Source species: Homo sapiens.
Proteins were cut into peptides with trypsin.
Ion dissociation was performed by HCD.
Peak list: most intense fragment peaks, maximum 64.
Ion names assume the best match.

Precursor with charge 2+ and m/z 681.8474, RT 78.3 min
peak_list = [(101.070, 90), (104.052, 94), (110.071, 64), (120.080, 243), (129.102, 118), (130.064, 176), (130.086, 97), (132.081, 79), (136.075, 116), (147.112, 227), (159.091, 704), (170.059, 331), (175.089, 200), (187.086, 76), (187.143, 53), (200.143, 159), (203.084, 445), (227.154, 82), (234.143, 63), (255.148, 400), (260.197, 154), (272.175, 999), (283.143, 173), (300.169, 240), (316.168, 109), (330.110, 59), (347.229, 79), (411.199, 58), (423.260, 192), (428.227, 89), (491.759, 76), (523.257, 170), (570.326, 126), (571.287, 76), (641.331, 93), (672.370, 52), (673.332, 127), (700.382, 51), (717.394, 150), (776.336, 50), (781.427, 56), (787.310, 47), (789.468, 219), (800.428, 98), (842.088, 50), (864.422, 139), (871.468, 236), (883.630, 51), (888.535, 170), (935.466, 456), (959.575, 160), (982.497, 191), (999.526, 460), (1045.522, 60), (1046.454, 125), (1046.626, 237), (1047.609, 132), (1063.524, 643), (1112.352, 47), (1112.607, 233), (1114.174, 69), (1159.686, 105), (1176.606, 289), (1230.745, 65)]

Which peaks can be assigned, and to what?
[(147.112, "y1 +K"), (260.197, "y2 +L"), (423.260, "y3 +Y"), (570.326, "y4 +F"), (717.394, "y5 +F"), (864.422, "y6 +M[Oxidation]"), (935.466, "y7 +A"), (1063.524, "y8 +Q"), (1176.606, "y9 +L"), (300.169, "b2 +WL"), (428.227, "b3 +Q"), (129.102, "y1-H2O"), (130.086, "y1-NH3"), (800.428, "y6-CH4SO"), (871.468, "y7-CH4SO"), (999.526, "y8-CH4SO"), (1112.607, "y9-CH4SO"), (411.199, "b3-NH3"), (776.336, "b6-NH3"), (272.175, "a2"), (673.332, "precursor-NH3^2+"), (571.287, "FFYL internal"), (101.070, "imm(Q)"), (104.052, "imm(M)"), (120.080, "imm(F)"), (136.075, "imm(Y)"), (159.091, "imm(W)")]

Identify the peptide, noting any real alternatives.
WLQAM[Oxidation]FFYLK
Assignment confidence: 99%

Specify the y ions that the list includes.
y1, y2, y3, y4, y5, y6, y7, y8 and y9.

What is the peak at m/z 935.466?
The peak at m/z 935.466 is the ion y7, which here means the last 7 residues (AMFFYLK), charge 1+.